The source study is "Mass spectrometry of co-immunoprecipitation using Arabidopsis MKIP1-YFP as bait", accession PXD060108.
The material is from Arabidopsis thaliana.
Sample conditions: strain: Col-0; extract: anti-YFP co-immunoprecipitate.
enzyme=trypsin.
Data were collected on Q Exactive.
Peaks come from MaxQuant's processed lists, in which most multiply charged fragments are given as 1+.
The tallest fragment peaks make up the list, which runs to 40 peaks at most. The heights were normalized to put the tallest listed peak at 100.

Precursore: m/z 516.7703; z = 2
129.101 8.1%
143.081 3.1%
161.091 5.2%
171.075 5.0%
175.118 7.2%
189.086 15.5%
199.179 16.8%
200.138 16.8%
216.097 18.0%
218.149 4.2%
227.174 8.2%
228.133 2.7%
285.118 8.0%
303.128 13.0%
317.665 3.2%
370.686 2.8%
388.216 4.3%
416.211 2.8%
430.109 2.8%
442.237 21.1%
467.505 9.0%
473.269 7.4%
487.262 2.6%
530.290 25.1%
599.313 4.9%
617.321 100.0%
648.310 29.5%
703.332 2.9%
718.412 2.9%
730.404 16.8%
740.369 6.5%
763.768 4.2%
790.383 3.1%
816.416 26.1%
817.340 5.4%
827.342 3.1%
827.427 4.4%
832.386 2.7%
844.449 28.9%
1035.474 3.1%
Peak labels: y2 +AK = 218.149, y5 +PGT = 473.269, y6 +G = 530.290, y7 +S = 617.321, y8 +I = 730.404, y9 +N = 844.449, b2 +ST = 189.086, b3 +N = 303.128, b4 +I = 416.211, y1-18 = 129.101, y2-18 = 200.138, y5-18(2+) = 228.133, y7-18 = 599.313, y9-17 = 827.427, b2-18 = 171.075, b3-18 = 285.118, a2 = 161.091, a4 = 388.216, TN internal = 216.097
Top candidate: STNISGPGTAK
Confidence: very high, 99%
Modifications: none
Precursor mass error: +1.3 ppm
Matched intensity: 64%
Cleavages seen: 6 of 10
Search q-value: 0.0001
Order not fixed by the main ion series: S1-T2, P7-T9, A10-K11